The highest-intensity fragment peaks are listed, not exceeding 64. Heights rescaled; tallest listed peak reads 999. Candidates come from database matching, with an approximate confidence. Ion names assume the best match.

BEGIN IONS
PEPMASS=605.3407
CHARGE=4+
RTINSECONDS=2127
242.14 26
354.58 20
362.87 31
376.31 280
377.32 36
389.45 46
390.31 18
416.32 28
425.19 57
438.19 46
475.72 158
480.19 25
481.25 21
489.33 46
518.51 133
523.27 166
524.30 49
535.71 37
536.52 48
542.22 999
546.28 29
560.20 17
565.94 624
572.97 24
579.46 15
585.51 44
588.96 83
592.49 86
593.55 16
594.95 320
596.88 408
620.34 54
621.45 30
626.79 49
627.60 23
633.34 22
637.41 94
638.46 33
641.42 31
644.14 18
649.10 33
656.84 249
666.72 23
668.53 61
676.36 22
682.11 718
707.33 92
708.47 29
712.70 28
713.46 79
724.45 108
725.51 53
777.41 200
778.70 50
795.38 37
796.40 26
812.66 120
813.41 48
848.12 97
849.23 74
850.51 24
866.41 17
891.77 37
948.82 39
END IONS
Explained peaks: [(376.31, "y1"), (377.32, "y1 M+1"), (480.19, "b2"), (523.27, "y2"), (524.30, "y2 M+1"), (592.49, "b8++"), (637.41, "y3"), (638.46, "y3 M+1"), (656.84, "b9++"), (707.33, "y4-NH3"), (724.45, "y4"), (725.51, "y4 M+1"), (777.41, "b11++ or y5-H2O"), (795.38, "y5"), (812.66, "b12++"), (848.12, "b13++")]
Rank 1: (tmt)-IHPMAYQLQLQAASNFK(tmt) [0.99]
Formula: C105[13C]8H178N26[15N]2O28S; Error: +1.7 ppm; Intensity explained: 26%; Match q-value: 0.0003; Source protein: Casein kinase II subunit beta (CSNK2B, P67870); Residues: 192-208; Organism: Homo sapiens; Order taken from the database: I1-H2, P3-L8, L10-A12

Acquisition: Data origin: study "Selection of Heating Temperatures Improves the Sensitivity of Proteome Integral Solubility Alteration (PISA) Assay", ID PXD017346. The origin of the sample is Homo sapiens. The sample: material: cell line lysate. The proteins underwent trypsin digestion. Instrument used: Orbitrap Fusion. Fragmentation used: CID. Expect fragment mass errors of up to 0.5 m/z.